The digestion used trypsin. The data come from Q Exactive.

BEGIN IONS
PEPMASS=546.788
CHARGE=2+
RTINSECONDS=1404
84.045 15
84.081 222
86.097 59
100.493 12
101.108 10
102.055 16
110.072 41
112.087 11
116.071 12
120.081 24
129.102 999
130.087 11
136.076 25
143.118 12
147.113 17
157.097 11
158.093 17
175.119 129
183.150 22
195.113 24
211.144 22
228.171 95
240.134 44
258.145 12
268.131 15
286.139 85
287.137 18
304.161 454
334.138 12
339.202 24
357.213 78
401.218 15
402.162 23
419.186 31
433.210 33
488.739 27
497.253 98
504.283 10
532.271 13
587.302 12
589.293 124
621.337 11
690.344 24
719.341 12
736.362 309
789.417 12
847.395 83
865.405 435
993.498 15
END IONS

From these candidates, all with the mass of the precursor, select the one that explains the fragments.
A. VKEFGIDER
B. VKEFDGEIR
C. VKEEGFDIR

Select A (VKEFGIDER). Counting the matched b and y ions gives 14 for A, 10 for B and 10 for C.

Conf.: near certain
Peak identities:
175.12 → y1+ +R
304.16 → y2+ +E
419.19 → y3+ +D
532.27 → y4+ +I
589.29 → y5+ +G
736.36 → y6+ +F
865.41 → y7+ +E
433.21 → y7++
993.50 → y8+ +K
497.25 → y8++
228.17 → b2+ +VK
357.21 → b3+ +E
504.28 → b4+ +F
789.42 → b7+ +GID
158.09 → y1-NH3+
287.14 → y2-NH3+
402.16 → y3-NH3+
719.34 → y6-NH3+
847.40 → y7-H2O+
488.74 → y8-NH3++
211.14 → b2-NH3+
339.20 → b3-H2O+
240.13 → KE-H2O internal
258.15 → KE internal
286.14 → GID internal
334.14 → EFG internal
84.05 → Imm-E-H2O
84.08 → Imm-K-NH3
86.10 → Imm-L/I
101.11 → Imm-K
102.06 → Imm-E
112.09 → Imm-R-NH3
120.08 → Imm-F